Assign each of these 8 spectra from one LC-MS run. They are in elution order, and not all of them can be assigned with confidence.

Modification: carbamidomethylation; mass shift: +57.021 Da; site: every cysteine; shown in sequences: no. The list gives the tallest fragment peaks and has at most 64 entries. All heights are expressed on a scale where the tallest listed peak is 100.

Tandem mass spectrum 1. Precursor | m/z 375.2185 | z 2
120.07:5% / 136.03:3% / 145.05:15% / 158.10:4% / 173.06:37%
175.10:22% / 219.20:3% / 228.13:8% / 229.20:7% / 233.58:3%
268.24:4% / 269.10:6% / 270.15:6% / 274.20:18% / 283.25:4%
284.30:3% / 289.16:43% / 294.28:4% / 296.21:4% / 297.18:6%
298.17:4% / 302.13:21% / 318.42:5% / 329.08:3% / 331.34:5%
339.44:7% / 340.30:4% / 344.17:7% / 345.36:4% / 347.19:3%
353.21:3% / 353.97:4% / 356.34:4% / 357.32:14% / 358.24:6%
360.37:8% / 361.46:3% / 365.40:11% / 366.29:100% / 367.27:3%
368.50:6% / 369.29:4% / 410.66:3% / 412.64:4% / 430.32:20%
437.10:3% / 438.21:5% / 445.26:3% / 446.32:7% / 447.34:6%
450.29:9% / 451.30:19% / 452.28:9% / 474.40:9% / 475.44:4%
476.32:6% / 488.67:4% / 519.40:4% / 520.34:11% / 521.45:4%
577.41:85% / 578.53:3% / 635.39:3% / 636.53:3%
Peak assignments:
175.10 y1
274.20 y2
430.32 y4
577.41 y5
289.16 y5(2+)
173.06 b2
476.32 b5
158.10 y1-NH3
302.13 b3-H2O
145.05 a2
366.29 parent-H2O(2+)
120.07 F immonium
578.53 y5+i
Plausible peptides:
1. ATFGVVR [favoured, 80%]
2. something else [outside chance, 20%]

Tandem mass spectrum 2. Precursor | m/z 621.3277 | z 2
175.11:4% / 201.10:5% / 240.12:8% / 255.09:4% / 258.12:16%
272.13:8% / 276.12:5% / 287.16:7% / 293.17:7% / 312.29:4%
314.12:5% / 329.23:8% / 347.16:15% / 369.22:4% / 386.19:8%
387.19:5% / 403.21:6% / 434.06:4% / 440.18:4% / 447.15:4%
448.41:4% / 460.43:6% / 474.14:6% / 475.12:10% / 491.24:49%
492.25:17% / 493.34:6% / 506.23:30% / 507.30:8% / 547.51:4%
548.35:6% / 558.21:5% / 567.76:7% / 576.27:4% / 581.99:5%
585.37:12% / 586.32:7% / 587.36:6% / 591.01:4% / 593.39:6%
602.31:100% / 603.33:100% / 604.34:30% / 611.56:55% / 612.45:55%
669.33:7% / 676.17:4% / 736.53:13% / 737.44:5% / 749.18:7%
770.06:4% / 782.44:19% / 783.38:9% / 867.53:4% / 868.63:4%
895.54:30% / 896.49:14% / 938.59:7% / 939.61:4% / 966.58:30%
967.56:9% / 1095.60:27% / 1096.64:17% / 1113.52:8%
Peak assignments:
276.12 y2
347.16 y3
460.43 y4
736.53 y6
506.23 b4
669.33 b5
782.44 b6
895.54 b7
966.58 b8
1095.60 b9
258.12 y2-H2O
329.23 y3-H2O
287.16 b2-NH3
867.53 a7
612.45 parent-H2O(2+)
507.30 b4+i
737.44 y6+i
783.38 b6+i
896.49 b7+i
967.56 b8+i
1096.64 b9+i
Plausible peptides:
1. FRSDYLLAEK [secure, 98%]
Protein: Uncharacterized protein (Tb04.2L9.550, Q581U4)
Organism: Trypanosoma brucei

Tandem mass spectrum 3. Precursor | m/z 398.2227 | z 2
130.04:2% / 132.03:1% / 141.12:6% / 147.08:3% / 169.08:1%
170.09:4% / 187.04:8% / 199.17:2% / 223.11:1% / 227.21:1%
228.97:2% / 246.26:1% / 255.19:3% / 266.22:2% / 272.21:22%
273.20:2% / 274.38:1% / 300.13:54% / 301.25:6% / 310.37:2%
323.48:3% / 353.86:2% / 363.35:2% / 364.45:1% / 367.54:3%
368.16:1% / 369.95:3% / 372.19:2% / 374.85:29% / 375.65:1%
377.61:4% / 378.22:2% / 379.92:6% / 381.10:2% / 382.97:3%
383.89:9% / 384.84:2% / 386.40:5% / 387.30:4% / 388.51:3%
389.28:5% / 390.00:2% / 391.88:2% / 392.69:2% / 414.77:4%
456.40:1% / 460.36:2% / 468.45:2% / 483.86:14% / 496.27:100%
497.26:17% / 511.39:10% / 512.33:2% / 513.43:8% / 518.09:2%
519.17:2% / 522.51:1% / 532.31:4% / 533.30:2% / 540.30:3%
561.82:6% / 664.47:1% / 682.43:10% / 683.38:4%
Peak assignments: none made
Plausible peptides: unidentified

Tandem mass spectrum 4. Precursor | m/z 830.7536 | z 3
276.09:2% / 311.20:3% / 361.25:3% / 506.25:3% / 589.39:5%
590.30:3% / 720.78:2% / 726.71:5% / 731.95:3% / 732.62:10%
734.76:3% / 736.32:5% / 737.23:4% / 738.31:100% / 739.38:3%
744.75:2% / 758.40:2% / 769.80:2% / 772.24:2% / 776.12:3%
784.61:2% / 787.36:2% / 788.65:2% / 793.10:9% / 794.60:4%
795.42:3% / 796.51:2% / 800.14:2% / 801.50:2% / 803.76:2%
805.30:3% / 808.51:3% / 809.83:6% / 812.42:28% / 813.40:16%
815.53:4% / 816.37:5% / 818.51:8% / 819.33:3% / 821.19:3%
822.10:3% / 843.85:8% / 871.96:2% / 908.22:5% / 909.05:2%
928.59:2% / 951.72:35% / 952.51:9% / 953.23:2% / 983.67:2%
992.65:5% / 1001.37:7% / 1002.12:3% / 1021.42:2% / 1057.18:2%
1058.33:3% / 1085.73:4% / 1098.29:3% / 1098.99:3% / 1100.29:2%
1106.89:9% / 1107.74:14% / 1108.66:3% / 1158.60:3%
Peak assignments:
793.10 y14(2+)
908.22 y16(2+)
951.72 y17(2+)
1106.89 y20(2+)
738.31 y20(3+)
589.39 b5
805.30 b7
1158.60 b21(2+)
787.36 b7-H2O
Plausible peptides:
1. YDPNVSETLSSSPIDVDQVIRR [probable, 90%]
Protein: Spliced leader RNA PSE-promoter transcription factor, putative (Tb07.27M11.650, Q57WR3)
Organism: Trypanosoma brucei

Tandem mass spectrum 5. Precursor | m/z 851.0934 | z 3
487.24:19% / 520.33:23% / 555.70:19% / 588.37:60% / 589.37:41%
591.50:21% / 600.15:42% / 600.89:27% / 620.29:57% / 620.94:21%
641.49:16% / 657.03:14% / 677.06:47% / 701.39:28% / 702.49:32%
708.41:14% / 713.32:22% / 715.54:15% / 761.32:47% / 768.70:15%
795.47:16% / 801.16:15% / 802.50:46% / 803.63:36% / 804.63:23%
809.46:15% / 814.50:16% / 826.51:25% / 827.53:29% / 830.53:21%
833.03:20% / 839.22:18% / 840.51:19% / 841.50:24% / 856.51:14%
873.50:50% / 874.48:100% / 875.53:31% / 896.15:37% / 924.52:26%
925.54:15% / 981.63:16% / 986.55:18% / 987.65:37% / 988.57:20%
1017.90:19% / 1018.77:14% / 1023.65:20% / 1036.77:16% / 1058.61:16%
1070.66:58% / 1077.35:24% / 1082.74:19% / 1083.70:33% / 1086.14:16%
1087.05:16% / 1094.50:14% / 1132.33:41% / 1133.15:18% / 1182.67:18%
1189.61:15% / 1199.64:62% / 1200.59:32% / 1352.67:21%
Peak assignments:
708.41 y6
795.47 y7
924.52 y8
1023.65 y9
702.49 b7
830.53 b8
715.54 b13(2+)
814.50 b15(2+)
1036.77 b19(2+)
1086.14 b20(2+)
Plausible peptides:
1. TTALDAEKPQDVCVVESLDVFSK [probable, 95%]
Protein: REH2 DRSM domain-containing protein (Tb11.0320, Q4FKH6)
Organism: Trypanosoma brucei

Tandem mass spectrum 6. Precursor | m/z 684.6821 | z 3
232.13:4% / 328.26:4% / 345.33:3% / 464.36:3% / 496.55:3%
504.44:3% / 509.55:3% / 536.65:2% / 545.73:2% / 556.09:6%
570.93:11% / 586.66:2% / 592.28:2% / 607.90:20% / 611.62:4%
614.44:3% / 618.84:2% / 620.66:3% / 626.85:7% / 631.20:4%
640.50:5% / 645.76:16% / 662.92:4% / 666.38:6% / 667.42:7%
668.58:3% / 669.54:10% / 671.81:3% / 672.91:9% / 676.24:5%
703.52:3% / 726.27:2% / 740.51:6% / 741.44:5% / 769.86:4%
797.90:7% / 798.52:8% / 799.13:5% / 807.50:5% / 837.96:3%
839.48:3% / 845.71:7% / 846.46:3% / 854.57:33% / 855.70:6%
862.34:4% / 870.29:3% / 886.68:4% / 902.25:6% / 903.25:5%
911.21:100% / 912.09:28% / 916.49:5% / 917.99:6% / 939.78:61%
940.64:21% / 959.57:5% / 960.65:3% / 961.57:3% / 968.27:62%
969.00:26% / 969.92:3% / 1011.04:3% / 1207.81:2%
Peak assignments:
232.13 y3
345.33 y4
703.52 b6
740.51 b13(2+)
797.90 b14(2+)
854.57 b15(2+)
911.21 b16(2+)
607.90 b16(3+)
939.78 b17(2+)
968.27 b18(2+)
645.76 b18(3+)
Plausible peptides:
1. KDKEAMENATTFLDLLGGV [probable, 90%]
Protein: Large ribosomal subunit protein bL21m (Tb07.5F10.440, Q57UP4)
Organism: Trypanosoma brucei

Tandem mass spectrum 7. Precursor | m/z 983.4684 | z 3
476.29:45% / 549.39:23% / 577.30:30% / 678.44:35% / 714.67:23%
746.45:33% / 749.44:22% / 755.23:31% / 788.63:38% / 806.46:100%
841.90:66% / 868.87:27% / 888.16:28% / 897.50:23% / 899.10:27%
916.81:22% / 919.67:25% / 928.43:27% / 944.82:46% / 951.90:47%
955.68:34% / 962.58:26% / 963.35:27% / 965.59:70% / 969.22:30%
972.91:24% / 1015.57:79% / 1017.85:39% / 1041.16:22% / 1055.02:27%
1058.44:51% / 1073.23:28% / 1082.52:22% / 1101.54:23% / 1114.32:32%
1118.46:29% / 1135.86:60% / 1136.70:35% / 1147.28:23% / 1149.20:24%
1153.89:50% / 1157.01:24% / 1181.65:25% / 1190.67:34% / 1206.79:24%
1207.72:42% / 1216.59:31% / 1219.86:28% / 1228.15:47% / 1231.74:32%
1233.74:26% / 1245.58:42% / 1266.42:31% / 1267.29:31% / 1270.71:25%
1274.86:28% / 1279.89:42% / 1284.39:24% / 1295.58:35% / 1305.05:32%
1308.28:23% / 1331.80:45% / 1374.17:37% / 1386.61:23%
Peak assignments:
476.29 y4
577.30 y5
678.44 y6
806.46 y7
919.67 y8
1153.89 y10
1157.01 y20(2+)
1279.89 y23(2+)
841.90 b16(2+)
1015.57 b19(2+)
1135.86 b21(2+)
1270.71 y23-H2O(2+)
Plausible peptides:
1. VFGSSSAEVEWMDDAAIYALQTTTDLK [probable, 90%]
Protein: Uncharacterized protein (Tb09.160.0470, Q38FZ3)
Organism: Trypanosoma brucei

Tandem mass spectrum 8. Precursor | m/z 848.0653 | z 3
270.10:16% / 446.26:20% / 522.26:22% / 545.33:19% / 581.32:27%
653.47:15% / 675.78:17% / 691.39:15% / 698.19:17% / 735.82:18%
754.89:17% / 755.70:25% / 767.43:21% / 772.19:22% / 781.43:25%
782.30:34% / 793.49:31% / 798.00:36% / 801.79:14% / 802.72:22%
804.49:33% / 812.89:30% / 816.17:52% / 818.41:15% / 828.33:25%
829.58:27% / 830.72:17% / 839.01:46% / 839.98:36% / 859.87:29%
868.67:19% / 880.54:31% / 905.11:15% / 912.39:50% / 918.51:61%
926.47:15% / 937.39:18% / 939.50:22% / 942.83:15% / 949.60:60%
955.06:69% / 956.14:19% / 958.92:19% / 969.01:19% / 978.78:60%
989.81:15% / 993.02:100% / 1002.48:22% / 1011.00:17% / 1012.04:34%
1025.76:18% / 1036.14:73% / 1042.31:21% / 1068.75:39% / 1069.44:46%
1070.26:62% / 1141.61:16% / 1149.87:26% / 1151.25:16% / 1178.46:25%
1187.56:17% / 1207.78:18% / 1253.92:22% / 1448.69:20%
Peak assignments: none made
Plausible peptides: none found

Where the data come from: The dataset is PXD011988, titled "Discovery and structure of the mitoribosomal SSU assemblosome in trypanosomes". Sample species: Trypanosoma brucei brucei TREU927. Conditions of this sample: strain: TREU927; material: affinity-purified mitoribosomal small subunit assembly intermediate. The proteins had been digested by trypsin. MS used: LTQ Orbitrap Elite. MS2 resolution: low (0.5 m/z tolerance).